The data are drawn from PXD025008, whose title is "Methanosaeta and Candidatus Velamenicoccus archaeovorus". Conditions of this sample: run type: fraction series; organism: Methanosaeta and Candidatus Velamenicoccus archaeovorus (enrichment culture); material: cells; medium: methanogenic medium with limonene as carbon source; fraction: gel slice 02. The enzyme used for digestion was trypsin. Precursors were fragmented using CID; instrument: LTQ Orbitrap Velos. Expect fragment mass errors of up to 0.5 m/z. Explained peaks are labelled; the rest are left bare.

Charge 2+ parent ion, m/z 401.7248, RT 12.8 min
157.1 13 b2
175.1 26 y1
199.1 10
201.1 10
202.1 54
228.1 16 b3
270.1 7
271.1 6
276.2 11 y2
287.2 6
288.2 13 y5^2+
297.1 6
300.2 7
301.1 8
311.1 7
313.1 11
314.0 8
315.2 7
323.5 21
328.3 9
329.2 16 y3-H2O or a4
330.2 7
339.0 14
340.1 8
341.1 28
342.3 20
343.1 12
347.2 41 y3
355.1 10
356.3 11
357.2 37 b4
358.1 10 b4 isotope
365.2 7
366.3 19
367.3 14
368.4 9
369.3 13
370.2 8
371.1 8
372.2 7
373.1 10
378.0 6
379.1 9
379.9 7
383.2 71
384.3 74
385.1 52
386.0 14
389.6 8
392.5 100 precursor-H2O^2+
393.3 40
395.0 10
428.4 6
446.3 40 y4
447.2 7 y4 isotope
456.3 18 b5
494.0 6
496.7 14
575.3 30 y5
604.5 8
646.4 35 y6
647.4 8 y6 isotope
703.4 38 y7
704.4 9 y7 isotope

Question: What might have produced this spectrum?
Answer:
* VGAEVATR [near certain]

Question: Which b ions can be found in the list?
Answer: b2, b3, b4 and b5.